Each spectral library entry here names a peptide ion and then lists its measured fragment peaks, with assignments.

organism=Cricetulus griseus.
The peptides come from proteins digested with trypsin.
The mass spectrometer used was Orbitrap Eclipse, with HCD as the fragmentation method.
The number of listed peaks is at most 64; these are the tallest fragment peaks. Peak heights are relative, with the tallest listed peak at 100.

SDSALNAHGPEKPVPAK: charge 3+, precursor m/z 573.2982
157.0602 64
159.0761 5 int(SA)
175.0708 56 a2
175.1183 5
187.1078 5
200.1032 5
203.0657 82 b2
218.1498 9 y2
256.0925 6
272.0870 27 b3-H2O
290.0970 21 b3
297.1925 5 y3-H2O
315.1321 17
315.2018 78 y3
323.1444 5 int(NAH)
343.1237 22 b4-H2O
361.1355 7 b4
436.2271 5 int(LNAH)
461.7719 8 y9(2+)
500.2736 6
505.9472 10 y15(3+)
511.3207 16 y5
530.3007 26 y10(2+)
547.2721 5
548.2987 5
556.2699 6
564.2790 29
564.7785 30
565.8221 15 y11(2+)
566.3158 13
567.2982 8 prec-H2O(3+)
594.2912 8
608.3383 7
622.8397 46 y12(2+)
632.2986 7
633.3038 7
639.4155 6 y6
651.3275 7
670.3784 5 y13-H2O(2+)
670.8760 6 y13-H2O(2+) 13C
671.3682 5
676.3192 5
679.3806 69 y13(2+)
714.8990 41 y14(2+)
745.3958 5
749.4088 8 y15-H2O(2+)
749.9058 13 y15-NH3(2+)
758.4150 100 y15(2+)
761.3442 6
762.3463 11
807.4268 6
815.9335 14 y16(2+)
816.4305 18 y16(2+) 13C
865.5112 12 y8
875.4239 6
890.4531 6
922.5323 33 y9
930.4722 5
946.4597 10
1005.5110 5
1043.5692 11
1059.5892 12 y10
1114.5914 5
1201.6315 18
Probability correct: 0.99

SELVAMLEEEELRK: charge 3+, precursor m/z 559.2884
154.0500 19
171.0763 23
171.1129 13 int(VA)
171.1491 22
175.0895 19 int(AM-CO)
175.1185 12
185.1644 35 int(LV-CO)
187.1434 9
189.0865 90 a2
189.1064 7
190.0529 14
199.1444 7
201.1236 9
203.0845 11 int(AM)
213.1595 21 int(LV)
215.1386 12 int(EL-CO)
217.0812 100 b2
217.1368 16 int(ML-CO)
243.1329 11 int(EL)
245.1319 8 int(ML)
249.1606 6
284.1980 21 int(LVA)
302.1550 13 int(VAM)
330.1668 25 b3
351.1909 9
415.2336 8 int(LVAM)
416.2984 11 y3
432.2552 9
454.1613 7
497.3049 7
503.2931 6
523.2784 21 y8(2+)
527.7662 29
545.3346 10 y4
564.3108 10
588.7961 32 y9(2+)
594.7558 8
624.3182 81 y10(2+)
636.3436 25
642.2971 10
642.4335 8
644.3742 27
651.2993 15
673.8516 49 y11(2+)
701.3752 17
730.3936 41 y12(2+)
743.3468 6
743.8493 8
757.4526 9
782.3936 8
794.9145 7 y13(2+)
800.4388 10
803.4257 38 y6
856.5201 11
857.5145 13
891.5508 6
917.4615 8
920.5277 39
929.5002 10
932.4694 56 y7
1019.5867 6
1045.5490 42 y8
1176.5963 23 y9
1247.6273 26 y10
Probability correct: 0.99

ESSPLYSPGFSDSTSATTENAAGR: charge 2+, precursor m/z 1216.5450
174.1604 5
175.1191 3 y1
183.1489 7 int(PL-CO)
185.4212 4
185.5320 4
211.1438 8 int(PL)
228.1702 4
232.1406 6 y2
280.1644 4 int(SPL-H2O)
286.1017 4 b3-H2O
298.1757 5 int(SPL)
303.1780 5 y3
367.1977 5
374.2085 14 y4
383.1555 10 b4-H2O
433.2455 4
443.2315 3
461.2395 13 int(SPLY)
468.2452 7
486.2518 4 a5
488.2564 7 y5
496.2397 13 b5-H2O
514.2498 6 b5
530.2604 5
546.2897 3
548.2711 5
641.2928 4
642.2806 3
649.3133 3 a6
659.3015 11 b6-H2O
677.3070 8 b6
718.3442 7 y7
728.3242 6
736.3450 3 a7
746.3287 11 b7-H2O
764.3426 7 b7
819.3922 9 y8
834.8753 19 y17(2+)
835.3751 26 y17(2+) 13C
878.3861 8 y18(2+)
890.4316 6 y9
977.4772 9 y10
1056.4805 5 y21-NH3(2+)
1064.9900 18 y21(2+)
1065.9729 9
1078.5150 5 y11
1165.5409 12 y12
1208.0750 4
1280.5687 7 y13
1367.5956 21 y14
1514.6722 6 y15
1515.7021 3
1571.6691 11 y16
1572.7070 7
1650.7551 4 y17-H2O
1651.7361 6 y17-NH3
1668.7467 100 y17
1670.7123 23
1738.7539 4 y18-NH3
1755.7827 47 y18
1756.7637 48
1757.7317 13
1918.8258 11 y19
1919.8484 14
Probability correct: 0.99

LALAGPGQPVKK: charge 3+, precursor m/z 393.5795
127.0865 7
129.0658 8
129.1019 100 y1-H2O
130.0859 38 y1-NH3
136.0753 25
141.1024 7
143.1177 12
147.1123 77 y1
155.1177 7
157.1331 63 a2
171.1129 9
173.1283 7
175.1186 35
181.0982 8
183.1122 65
183.1487 8
185.1279 37 b2
185.1643 10
187.1077 8
197.1287 10
199.1800 22
201.1231 11
219.1491 13
227.1749 8
244.1664 9
260.1951 7
262.1508 21
267.1490 45
275.2080 7 y2
288.1629 24
288.2032 12
295.1433 8
343.6892 32
361.1910 10
372.2221 14
373.1879 8
377.2348 29 y7(2+)
384.6955 11
405.7443 43 y8(2+)
424.7751 8
441.2632 19 y9(2+)
461.2433 9
471.3272 25 y4
492.2399 84
497.8073 13 y10(2+)
505.8093 7
524.2422 18
533.3237 7 y11(2+)
541.3251 13
545.2939 9
547.2956 9
558.2906 34
560.3115 32
575.3124 20
585.3687 11
588.3618 8
621.2990 13
639.3074 39
656.4083 11 y6
686.3746 11
689.4124 9
753.4576 11 y7
810.4791 13 y8
881.5181 13 y9
Probability correct: 0.99

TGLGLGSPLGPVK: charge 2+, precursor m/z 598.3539
129.1020 34 y1-H2O
130.0860 11 y1-NH3
136.0749 19
143.1179 9
147.0763 9
147.1128 17 y1
157.1333 17
159.0762 20 b2
171.1118 9
173.0918 9
174.1597 14
175.1194 21
185.0913 21
185.1646 13
187.1445 8
200.1018 9
201.1219 8
205.0968 11
213.0863 63
213.1594 9
242.1500 9
244.1657 9 a3
260.1603 18
272.1573 8 b3
301.1853 26 a4
311.1710 10 b4-H2O
312.1541 10
320.6802 9
329.1823 21 b4
339.1657 39
400.2544 15 y4
414.2714 13
427.1835 15
429.2774 9
447.2704 25
453.2646 9
453.7685 10 y10-H2O(2+)
492.2956 14
503.2996 10
504.2962 10
518.3047 44
549.8105 9
579.3214 8
580.3345 8
589.3525 19 prec-H2O(2+)
592.3335 8
610.3947 27 y6
640.3522 28
656.4053 17
692.4070 16
697.4238 15 y7
754.4421 100 y8
769.4926 15
791.4711 8
867.5326 27 y9
884.5161 37
905.5275 11
906.5214 15
924.5468 84 y10
925.5630 21
983.5853 32
984.5768 12
1047.5461 9
1098.6172 30
Probability correct: 0.99